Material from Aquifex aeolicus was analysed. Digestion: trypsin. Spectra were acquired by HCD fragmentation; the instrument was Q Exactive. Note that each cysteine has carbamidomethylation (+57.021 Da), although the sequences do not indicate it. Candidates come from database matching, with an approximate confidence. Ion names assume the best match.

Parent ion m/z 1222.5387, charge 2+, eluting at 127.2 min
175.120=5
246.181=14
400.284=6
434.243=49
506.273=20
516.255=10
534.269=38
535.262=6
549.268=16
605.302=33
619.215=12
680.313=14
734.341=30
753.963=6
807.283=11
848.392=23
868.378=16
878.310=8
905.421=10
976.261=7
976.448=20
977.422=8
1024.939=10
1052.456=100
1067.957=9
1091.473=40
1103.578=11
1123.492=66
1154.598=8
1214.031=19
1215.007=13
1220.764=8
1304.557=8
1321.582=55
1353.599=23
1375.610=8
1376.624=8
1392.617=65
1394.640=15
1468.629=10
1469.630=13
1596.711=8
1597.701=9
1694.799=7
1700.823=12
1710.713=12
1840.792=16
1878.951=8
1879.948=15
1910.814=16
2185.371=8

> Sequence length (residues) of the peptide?
Length: 24 residues.

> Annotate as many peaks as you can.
[(246.181, "y2"), (434.243, "y4"), (506.273, "a5"), (516.255, "b5-H2O"), (534.269, "b5"), (549.268, "y5"), (605.302, "b6"), (680.313, "y6"), (734.341, "b7"), (848.392, "b8"), (868.378, "y8"), (905.421, "b9"), (976.448, "b10"), (1052.456, "y10"), (1067.957, "y21^2+"), (1091.473, "b11"), (1123.492, "y11"), (1214.031, "prec-NH3^2+"), (1304.557, "b13-NH3"), (1321.582, "b13"), (1353.599, "y13"), (1375.610, "b14-NH3"), (1376.624, "b14-NH3 13C"), (1392.617, "b14"), (1468.629, "y14"), (1469.630, "y14 13C"), (1710.713, "y17"), (1910.814, "y19")]

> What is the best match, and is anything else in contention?
* [-17.0265]-QVVSHAENGADMVAPSGMMDGMVK [99%]

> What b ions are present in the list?
b5, b6, b7, b8, b9, b10, b11, b13 and b14.

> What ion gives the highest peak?
That peak, m/z 1052.456, is y10: the last 10 residues (PSGMMDGMVK), charge 1+.

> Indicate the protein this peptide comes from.
Delta-aminolevulinic acid dehydratase (hemB, O67876), residues 153 to 176.